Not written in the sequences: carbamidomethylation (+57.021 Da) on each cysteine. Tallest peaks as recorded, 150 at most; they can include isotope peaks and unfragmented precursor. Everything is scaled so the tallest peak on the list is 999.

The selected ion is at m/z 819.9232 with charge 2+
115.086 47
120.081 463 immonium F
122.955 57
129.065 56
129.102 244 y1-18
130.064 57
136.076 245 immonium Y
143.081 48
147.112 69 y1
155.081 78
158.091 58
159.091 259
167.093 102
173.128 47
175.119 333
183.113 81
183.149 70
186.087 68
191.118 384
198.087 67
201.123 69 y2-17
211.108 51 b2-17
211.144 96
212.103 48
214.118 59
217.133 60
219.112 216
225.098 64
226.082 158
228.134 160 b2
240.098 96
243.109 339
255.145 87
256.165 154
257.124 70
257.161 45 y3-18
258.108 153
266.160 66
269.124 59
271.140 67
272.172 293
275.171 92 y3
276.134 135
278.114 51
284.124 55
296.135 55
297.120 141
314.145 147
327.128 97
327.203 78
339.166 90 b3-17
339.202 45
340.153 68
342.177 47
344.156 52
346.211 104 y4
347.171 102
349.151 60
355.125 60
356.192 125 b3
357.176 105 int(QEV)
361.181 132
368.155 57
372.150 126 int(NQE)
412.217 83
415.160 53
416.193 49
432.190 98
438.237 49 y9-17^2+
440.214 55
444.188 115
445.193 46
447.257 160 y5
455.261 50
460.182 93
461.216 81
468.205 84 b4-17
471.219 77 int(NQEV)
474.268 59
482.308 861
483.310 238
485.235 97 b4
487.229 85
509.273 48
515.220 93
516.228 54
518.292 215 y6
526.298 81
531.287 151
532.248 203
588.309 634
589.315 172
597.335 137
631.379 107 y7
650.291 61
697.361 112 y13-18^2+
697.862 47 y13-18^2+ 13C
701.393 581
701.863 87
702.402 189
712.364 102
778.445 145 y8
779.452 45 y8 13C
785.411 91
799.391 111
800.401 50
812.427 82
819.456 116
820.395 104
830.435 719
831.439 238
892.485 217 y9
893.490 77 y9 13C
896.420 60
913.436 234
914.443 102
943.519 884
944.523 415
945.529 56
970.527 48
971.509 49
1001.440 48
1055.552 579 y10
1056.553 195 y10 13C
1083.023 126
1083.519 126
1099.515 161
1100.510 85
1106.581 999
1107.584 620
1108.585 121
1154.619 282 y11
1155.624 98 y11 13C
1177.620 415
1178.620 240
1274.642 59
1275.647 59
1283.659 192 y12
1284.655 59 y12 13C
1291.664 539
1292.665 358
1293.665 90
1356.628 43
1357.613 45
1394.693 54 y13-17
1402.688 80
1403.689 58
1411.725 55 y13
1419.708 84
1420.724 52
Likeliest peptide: INQEVYNFLATAGAK (confidence 0.99)
Modified residues: none
Theoretical neutral mass: 1637.8413 Da
Mass error: -5.8 ppm
Explained intensity: 22%
Bonds covered: 12 of 14
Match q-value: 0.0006
From protein: Aconitate hydratase, mitochondrial (Aco2, Q99KI0)
Residues: 146-160
Organism: Mus musculus
Neutral mass: 1637.832 Da
Termini: one end was not made by the enzyme

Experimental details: Biological source: Mus musculus. Experimental condition: genotype: wild type. The peptides come from proteins digested with trypsin. Spectra were recorded on Q Exactive Plus using HCD fragmentation.